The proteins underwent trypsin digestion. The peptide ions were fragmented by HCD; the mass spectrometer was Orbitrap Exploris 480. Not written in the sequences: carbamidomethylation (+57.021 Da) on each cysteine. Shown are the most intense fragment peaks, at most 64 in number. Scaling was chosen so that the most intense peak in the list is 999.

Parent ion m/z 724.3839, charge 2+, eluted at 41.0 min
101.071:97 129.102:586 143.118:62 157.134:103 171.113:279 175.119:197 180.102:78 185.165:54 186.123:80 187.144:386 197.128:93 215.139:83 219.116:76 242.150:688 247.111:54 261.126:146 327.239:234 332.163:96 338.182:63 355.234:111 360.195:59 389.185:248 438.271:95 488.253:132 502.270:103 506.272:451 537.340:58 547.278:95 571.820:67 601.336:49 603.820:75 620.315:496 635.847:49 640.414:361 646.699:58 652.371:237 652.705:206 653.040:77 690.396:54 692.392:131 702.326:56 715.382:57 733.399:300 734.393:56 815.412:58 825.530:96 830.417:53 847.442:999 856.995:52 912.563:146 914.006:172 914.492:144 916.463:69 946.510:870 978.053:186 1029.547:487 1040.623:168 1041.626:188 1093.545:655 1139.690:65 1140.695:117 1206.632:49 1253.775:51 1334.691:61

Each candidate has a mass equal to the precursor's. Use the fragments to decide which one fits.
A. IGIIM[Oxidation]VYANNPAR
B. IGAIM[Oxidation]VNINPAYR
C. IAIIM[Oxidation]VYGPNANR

Answer: B
How many b and y ions does each candidate match? 3 for A, 18 for B and 3 for C.

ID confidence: very likely, 90%
Explained peaks:
847.442	y7
946.510	y8
242.150	b3
1093.545	y9
620.315	y5
1029.547	y9-CH4SO
506.272	y4
733.399	y6
171.113	b2
389.185	int. GAIM[Oxidation]
327.239	a4
175.119	y1
261.126	int. IM[Oxidation]
692.392	p-CH4SO 2+
355.234	b4
502.270	b5
332.163	int. AIM[Oxidation]
438.271	b5-CH4SO
547.278	y9 2+
219.116	int. M[Oxidation]V-CO
603.820	y10 2+
571.820	y10-CH4SO 2+
338.182	y2
143.118	a2
1334.691	y12
360.195	int. IM[Oxidation]V
537.340	b6-CH4SO
715.382	b7
247.111	int. M[Oxidation]V
830.417	y7-NH3
1206.632	y10
601.336	b6